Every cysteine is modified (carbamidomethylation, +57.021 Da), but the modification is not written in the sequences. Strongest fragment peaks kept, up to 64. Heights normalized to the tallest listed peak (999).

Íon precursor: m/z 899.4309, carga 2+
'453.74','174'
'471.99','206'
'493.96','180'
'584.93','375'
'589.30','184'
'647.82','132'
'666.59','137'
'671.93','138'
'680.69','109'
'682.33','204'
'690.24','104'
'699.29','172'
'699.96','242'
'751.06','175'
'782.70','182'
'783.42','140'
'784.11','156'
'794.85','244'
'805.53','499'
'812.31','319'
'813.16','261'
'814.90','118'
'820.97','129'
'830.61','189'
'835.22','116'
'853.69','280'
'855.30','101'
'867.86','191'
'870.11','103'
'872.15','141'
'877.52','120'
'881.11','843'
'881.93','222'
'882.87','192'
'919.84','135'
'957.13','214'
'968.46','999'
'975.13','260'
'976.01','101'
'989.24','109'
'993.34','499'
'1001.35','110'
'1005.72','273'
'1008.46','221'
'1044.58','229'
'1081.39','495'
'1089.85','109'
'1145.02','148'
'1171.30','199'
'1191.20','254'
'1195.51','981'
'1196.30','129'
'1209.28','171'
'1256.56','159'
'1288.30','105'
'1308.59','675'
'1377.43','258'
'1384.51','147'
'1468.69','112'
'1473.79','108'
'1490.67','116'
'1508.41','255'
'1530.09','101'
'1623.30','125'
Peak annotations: {"589.30": "y5", "690.24": "y6", "699.29": "b7-H2O", "805.53": "y7", "812.31": "b8-H2O", "968.46": "y8", "993.34": "b9", "1081.39": "y9", "1195.51": "y10", "1308.59": "y11", "1377.43": "b13-H2O", "1490.67": "b14-H2O"}
Matches:
#1 ETSTALNLYDTDAIDR (confident)
Modifications: none; Explained intensity: 36%; Cleavages seen: 7 of 15; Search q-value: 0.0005; Protein's organism: Trichococcus patagoniensis; Observed mass: 1796.847 Da; Stretches of unproven order: E1-A5, D12-R16

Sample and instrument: Taxon: Trichococcus patagoniensis. Protein cleavage by trypsin. Mass spectrometer LTQ Orbitrap, fragmentation CID. MS2 resolution: low (0.5 m/z tolerance).